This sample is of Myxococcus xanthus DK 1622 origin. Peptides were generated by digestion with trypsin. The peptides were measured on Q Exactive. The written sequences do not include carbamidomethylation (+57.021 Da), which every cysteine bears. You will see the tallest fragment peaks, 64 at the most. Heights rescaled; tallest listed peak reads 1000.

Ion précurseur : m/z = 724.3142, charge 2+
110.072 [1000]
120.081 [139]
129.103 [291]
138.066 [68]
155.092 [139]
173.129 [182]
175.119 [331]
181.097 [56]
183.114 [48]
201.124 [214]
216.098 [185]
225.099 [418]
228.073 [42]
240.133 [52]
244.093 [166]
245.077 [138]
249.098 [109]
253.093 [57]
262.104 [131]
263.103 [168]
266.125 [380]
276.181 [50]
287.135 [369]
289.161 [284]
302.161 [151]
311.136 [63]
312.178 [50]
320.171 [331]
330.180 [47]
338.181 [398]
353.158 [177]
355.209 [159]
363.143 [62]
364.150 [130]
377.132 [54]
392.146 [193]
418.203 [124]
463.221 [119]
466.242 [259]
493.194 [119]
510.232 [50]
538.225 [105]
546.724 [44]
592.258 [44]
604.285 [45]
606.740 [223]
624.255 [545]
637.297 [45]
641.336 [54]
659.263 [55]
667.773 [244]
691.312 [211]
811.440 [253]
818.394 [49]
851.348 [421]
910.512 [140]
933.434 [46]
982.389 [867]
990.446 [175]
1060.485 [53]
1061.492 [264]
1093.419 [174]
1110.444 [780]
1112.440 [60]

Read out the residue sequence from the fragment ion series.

Precursor m/z 724.3142 at 2+ works out to 1446.614 Da neutral mass.

Reading from the C-terminal end, the y series starts at water plus a proton (19.018):
y1 175.119: +156.101 = R
y2 289.161: +114.042 = N
y3 418.203: +129.042 = E
y4 604.285: +186.082 = W
y5 691.312: +87.027 = S
y6 851.348: +160.036 = C(+57.02)
y7 982.389: +131.041 = M
y8 1110.444: +128.055 = Q
Between the last y ion and the whole peptide (MH+): 337.18 = residues left unassigned

From a start of one proton (1.007), the b ions read from the N-terminal end:
b2 201.124: +200.117 = a mass that would fit L/I + S, or T + V
b3 338.181: +137.057 = H
b4 466.242: +128.061 = Q

What the steps support is (200.117 Da)HQMCSWENR; they leave the rest open.

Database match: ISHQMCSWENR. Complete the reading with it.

200.117: IS, 200.116 by calculation
The whole peptide comes to 1446.613 Da, against 1446.614 measured.

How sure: confident, 99%
Ion assignments: {"H immonium": 110.07, "y7": 982.39, "y8": 1110.44, "y9++": 624.26, "y6": 851.35, "internal SH": 225.10, "b3": 338.18, "internal HQ": 266.13, "y1": 175.12, "b3-H2O": 320.17, "y2": 289.16, "b4": 466.24, "y10++": 667.77, "b2": 201.12, "y5": 691.31, "internal EN-CO": 216.10, "a2": 173.13, "internal SHQ": 353.16, "y8-NH3": 1093.42, "internal EN": 244.09, "y3": 418.20, "y10-NH3++": 659.26, "b2-H2O": 183.11, "y4": 604.29, "y8-H2O++": 546.72}